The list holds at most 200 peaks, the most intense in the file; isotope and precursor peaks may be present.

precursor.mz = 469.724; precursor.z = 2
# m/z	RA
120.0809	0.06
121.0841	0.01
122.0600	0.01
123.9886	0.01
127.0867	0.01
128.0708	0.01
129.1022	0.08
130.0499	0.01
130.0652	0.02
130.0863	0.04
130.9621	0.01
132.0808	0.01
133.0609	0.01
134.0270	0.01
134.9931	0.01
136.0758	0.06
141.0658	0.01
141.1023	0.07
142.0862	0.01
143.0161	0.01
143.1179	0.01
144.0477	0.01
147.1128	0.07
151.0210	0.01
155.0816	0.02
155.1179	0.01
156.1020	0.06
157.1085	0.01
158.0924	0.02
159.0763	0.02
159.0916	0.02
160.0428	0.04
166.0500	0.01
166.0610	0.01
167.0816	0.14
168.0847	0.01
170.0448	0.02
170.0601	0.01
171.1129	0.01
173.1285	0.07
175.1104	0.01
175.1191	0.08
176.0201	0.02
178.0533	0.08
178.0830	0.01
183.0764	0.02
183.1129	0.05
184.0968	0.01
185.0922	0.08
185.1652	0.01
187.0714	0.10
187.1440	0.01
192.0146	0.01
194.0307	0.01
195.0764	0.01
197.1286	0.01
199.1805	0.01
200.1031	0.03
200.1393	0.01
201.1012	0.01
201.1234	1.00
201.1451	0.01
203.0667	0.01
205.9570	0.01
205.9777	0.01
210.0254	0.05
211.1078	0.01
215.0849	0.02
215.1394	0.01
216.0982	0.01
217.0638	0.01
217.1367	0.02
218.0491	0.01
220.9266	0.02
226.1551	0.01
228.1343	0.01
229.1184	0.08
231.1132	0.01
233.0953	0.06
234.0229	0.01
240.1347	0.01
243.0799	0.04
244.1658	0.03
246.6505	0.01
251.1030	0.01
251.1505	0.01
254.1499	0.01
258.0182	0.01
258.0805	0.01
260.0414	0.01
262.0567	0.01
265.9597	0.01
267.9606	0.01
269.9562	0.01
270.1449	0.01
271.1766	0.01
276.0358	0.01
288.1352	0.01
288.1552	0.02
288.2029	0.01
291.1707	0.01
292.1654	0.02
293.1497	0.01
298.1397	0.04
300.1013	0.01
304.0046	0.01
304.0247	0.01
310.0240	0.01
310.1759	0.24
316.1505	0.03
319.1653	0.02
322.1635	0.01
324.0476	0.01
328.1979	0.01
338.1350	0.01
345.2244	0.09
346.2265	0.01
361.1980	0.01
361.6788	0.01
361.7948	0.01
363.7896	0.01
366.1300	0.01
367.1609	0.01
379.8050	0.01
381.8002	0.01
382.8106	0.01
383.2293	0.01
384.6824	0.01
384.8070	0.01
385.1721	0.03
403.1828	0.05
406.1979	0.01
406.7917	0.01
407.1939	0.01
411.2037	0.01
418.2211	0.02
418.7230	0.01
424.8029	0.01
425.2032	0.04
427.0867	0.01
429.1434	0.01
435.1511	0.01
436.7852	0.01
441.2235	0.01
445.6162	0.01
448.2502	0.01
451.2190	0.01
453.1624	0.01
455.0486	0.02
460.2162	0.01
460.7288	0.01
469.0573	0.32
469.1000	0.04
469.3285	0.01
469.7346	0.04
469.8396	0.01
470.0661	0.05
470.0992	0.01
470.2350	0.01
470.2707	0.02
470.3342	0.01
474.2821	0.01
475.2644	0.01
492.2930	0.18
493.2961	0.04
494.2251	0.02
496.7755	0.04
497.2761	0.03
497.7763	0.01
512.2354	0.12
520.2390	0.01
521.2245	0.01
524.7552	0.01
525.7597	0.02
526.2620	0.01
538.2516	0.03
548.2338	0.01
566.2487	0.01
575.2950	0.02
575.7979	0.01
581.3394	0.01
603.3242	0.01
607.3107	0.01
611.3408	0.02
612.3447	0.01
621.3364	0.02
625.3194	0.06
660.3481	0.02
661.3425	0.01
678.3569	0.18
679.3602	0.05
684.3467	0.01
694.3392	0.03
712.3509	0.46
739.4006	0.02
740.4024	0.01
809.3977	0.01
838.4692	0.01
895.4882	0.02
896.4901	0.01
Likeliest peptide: EMGEFGLR - 99%
Elemental formula: C40H63N11O13S
Calculated monoisotopic mass: 937.4328 Da
Intensity explained: 16%
Bonds covered: 7 of 7
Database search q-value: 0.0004
Protein: Retinal dehydrogenase 2 (ALDH1A2, O94788)
Observed mass: 937.433 Da
Order not fixed by the main ion series: none
Fragment ions:
m/z 120.0809: immonium F
m/z 121.0841: immonium F isotope
m/z 157.1085: y1-H2O+
m/z 158.0924: y1-NH3+
m/z 175.1191: y1+
m/z 233.0953: a2+
m/z 243.0799: b2-H2O+
m/z 246.6505: y4++
m/z 271.1766: y2-NH3+
m/z 288.2029: y2+
m/z 300.1013: b3-H2O+
m/z 328.1979: y3-NH3+
m/z 345.2244: y3+
m/z 346.2265: y3+ isotope
m/z 429.1434: b4-H2O+
m/z 474.2821: y4-H2O+
m/z 475.2644: y4-NH3+
m/z 492.2930: y4+
m/z 493.2961: y4+ isotope
m/z 603.3242: y5-H2O+
m/z 621.3364: y5+
m/z 660.3481: y6-H2O+
m/z 678.3569: y6+
m/z 679.3602: y6+ isotope
m/z 809.3977: y7+

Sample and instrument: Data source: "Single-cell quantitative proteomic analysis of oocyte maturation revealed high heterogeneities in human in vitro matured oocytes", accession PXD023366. The sample was taken from Homo sapiens. Sample details: material: oocyte (single cell); time: germinal vesicle stage; treatment: none (immature). Peptides were produced with trypsin as the protease. For these measurements the instrument was Q Exactive HF and fragmentation was done by HCD.